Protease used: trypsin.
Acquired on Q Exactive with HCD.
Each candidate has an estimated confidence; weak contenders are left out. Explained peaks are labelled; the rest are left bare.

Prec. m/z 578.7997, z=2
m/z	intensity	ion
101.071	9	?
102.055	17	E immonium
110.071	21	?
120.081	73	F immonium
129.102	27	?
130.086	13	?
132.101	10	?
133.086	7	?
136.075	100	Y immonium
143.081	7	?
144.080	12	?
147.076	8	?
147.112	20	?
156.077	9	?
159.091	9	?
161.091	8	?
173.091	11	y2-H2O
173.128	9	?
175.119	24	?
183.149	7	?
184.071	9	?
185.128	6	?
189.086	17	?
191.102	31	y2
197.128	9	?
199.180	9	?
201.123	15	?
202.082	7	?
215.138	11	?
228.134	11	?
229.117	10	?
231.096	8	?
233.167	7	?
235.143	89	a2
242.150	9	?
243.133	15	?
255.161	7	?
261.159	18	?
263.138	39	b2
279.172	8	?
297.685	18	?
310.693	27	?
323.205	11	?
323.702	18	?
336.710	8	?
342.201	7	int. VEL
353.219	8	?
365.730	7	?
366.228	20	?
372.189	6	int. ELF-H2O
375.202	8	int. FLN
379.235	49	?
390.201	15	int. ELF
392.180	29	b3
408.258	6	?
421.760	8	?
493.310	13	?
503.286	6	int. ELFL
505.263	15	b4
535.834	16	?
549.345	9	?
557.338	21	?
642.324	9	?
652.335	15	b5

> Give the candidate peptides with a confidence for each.
YVELFLNSTA
Assignment confidence: good, 95%

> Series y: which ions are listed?
y2.

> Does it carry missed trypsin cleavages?
It has none.

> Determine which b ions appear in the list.
b2, b3, b4 and b5.

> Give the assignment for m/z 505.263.
m/z 505.263 is b4: the first 4 residues (YVEL), charge 1+.